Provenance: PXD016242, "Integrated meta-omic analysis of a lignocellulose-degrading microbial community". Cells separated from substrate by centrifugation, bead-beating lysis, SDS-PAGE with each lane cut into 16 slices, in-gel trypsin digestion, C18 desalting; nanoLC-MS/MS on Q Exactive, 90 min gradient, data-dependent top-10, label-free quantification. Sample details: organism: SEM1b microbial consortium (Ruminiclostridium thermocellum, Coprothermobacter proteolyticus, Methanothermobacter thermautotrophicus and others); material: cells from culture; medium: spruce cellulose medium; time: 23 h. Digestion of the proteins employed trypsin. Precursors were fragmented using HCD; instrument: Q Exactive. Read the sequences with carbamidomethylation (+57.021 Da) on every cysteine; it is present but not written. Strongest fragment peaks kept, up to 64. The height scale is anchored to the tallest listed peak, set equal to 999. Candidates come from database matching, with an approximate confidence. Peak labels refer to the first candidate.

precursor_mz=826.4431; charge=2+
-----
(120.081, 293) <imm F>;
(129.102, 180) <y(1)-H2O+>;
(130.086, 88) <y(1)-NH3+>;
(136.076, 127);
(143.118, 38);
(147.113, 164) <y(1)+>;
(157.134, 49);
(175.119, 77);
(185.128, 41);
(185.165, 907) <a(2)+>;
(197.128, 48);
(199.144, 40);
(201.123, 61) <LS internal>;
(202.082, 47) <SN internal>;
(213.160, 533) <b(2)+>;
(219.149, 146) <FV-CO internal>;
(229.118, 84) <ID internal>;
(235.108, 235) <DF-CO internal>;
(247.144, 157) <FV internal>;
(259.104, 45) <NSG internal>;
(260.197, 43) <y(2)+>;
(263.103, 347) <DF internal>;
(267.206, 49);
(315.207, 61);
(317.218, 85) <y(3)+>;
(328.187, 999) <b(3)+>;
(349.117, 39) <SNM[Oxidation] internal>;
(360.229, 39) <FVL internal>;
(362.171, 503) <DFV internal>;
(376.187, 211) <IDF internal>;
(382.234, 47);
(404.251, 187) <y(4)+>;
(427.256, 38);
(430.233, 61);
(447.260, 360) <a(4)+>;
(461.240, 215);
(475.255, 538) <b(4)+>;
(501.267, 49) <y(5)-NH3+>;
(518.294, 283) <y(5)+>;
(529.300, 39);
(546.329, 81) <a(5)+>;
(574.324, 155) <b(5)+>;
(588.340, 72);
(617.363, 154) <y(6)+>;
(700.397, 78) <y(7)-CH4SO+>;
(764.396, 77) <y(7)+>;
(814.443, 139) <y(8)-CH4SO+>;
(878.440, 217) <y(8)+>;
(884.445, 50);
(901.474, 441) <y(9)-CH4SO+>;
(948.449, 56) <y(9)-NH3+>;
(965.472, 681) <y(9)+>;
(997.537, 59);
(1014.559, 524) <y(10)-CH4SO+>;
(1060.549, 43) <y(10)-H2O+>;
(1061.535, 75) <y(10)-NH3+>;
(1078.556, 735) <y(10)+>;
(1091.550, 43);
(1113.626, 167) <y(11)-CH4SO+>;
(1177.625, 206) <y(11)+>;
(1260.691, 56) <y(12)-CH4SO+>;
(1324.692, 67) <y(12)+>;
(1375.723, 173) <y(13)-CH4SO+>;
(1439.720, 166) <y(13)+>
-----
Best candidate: VIDFVLSNM[Oxidation]VNSGIK
Conf.: almost certain, 99%
Error: +4.0 ppm
Protein: Glucose-1-phosphate adenylyltransferase, GlgD subunit (Cthe_3167, A3DK83)
Measured neutral mass: 1650.872 Da